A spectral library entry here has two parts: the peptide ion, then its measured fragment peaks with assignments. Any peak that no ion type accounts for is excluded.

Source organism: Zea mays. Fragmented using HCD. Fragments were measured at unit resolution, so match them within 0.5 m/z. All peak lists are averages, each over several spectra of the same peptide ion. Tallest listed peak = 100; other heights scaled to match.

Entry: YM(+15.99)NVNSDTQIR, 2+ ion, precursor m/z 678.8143
(360.20;7)[y6^2] (425.09;16)[b3]
(517.17;11)[y4] (614.27;100)[y5-H2O]
(632.30;6)[y5] (816.30;6)[y7-NH3]
(833.35;45)[y7] (1029.44;6)[y9-NH3]
(1046.42;49)[y9] (1047.43;24)[y9+i]
Confidence: 0.99

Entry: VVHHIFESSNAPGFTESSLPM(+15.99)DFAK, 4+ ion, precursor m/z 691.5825
(147.20;12)[y1] (199.25;11)[b2]
(201.19;11)[y2-NH3] (336.25;10)[b3]
(362.87;22)[y6^2] (365.27;10)[y3]
(473.34;14)[b4] (475.37;9)[b8^2]
(480.32;10)[y4] (586.46;20)[b5]
(611.58;46)[b11^2] (688.58;18)[b13^2]
(724.44;100)[y6] (725.44;36)[y6+i]
(733.52;13)[b6] (762.21;13)[b14^2 or b21^3]
(803.66;9)[b15-H2O^2] (812.65;15)[b15^2]
(837.60;11)[y7] (862.58;14)[b7]
(864.52;10)[y16^2] (924.57;15)[y8]
(1011.57;17)[y9] (1150.62;13)[b10]
(1221.70;42)[b11] (1222.65;24)[b11+i]
Confidence: 0.99

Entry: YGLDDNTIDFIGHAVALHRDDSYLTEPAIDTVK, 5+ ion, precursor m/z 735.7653
(147.15;14)[y1] (221.14;23)[b2]
(347.32;14)[y3] (372.40;49)[y7^2]
(449.31;10)[b4] (462.29;16)[y4]
(575.40;20)[y5] (576.37;8)[y5+i]
(646.52;26)[y6] (647.53;11)[y6+i]
(743.52;100)[y7] (744.52;40)[y7+i]
(761.50;8)[b7-H2O] (779.40;8)[b7]
(803.66;8)[y22^3 or b22-H2O^3] (809.78;8)[b22^3]
(854.63;13)[y8-H2O] (864.07;9)[b23^3]
(872.61;8)[y8] (973.64;13)[y9]
(974.62;8)[y9+i] (1013.75;9)[y18-H2O^2]
(1213.85;9)[b22^2]
Confidence: 0.99

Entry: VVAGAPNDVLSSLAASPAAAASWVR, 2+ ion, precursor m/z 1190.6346
(171.11;7)[a2] (175.14;17)[y1]
(199.15;8)[b2] (299.24;33)[a4]
(327.22;49)[b4] (370.36;13)[a5]
(398.24;25)[b5] (547.41;15)[y4]
(618.37;14)[y5] (689.47;19)[y6]
(690.41;8)[y6+i] (707.53;8)[b8-NH3]
(724.47;11)[b8] (760.60;12)[y7]
(823.48;8)[b9] (928.60;87)[y9]
(929.63;46)[y9+i] (1015.61;77)[y10]
(1016.63;46)[y10+i] (1086.65;72)[y11]
(1087.63;37)[y11+i] (1157.66;100)[y12]
(1158.68;53)[y12+i] (1270.74;37)[y13]
(1271.75;24)[y13+i] (1294.74;10)[b14]
(1357.83;41)[y14] (1358.85;30)[y14+i]
(1444.85;67)[y15] (1445.88;51)[y15+i]
(1557.95;48)[y16] (1558.95;42)[y16+i]
(1656.98;11)[y17] (1657.97;10)[y17+i]
Confidence: 0.99

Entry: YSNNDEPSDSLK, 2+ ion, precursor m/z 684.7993
(129.10;25)[y1-H2O] (147.14;25)[y1]
(223.05;35)[a2] (242.22;12)[y2-H2O]
(251.10;17)[b2] (260.19;11)[y2]
(347.24;25)[y3] (365.17;11)[b3]
(462.25;12)[y4] (549.25;16)[y5]
(646.38;100)[y6] (647.45;10)[y6+i]
(775.56;15)[y7] (890.47;32)[y8]
(1004.54;13)[y9] (1118.54;20)[y10]
(1188.50;10)[y11-NH3] (1205.62;12)[y11]
Confidence: 0.99